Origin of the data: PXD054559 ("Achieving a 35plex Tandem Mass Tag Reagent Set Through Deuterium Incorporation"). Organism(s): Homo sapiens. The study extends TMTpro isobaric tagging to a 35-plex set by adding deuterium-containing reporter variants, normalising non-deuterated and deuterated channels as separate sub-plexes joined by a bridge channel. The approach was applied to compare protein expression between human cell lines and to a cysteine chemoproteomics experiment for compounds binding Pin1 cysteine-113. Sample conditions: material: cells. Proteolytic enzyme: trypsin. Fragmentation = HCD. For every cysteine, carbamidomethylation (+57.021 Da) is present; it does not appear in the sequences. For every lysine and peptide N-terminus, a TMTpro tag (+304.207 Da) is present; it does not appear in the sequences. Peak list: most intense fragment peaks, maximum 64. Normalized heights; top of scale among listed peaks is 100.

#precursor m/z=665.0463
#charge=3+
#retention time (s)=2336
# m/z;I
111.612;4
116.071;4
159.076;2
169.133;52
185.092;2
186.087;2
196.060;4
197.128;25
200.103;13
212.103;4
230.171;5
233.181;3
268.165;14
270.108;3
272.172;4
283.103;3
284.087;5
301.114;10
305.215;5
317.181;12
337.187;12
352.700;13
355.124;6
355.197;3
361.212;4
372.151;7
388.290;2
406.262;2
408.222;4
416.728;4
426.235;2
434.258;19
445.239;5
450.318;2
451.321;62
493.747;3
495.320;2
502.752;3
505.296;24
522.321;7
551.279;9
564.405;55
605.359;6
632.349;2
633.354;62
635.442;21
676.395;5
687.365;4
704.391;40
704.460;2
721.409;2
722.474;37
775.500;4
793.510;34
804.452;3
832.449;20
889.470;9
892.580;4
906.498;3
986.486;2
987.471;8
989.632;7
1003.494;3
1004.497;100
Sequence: EAQAQGDPVASAIK (confident)
PTMs: only the fixed ones
Matched intensity: 83%
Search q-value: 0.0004
Precursor neutral mass: 1992.117 Da
Peak annotations: 159.076: internal-AS; 169.133: internal-PV-CO; 186.087: internal-QG; 197.128: internal-PV; 200.103: internal-AQ; 268.165: internal-PVA; 270.108: internal-GDP; 301.114: internal-QGD; 305.215: whole tag; 355.197: internal-PVAS; 372.151: internal-AQGD; 406.262: a1; 426.235: internal-PVASA; 434.258: b1; 451.321: y1; 495.320: y7++; 505.296: b2; 564.405: y2; 605.359: a3; 633.354: b3; 635.442: y3; 676.395: a4; 687.365: b4-NH3; 704.391: b4; 704.460: y4-H2O; 722.474: y4; 775.500: y5-H2O; 793.510: y5; 804.452: a5; 832.449: b5; 889.470: b6; 892.580: y6; 986.486: b7-H2O; 987.471: b7-NH3; 989.632: y7; 1004.497: b7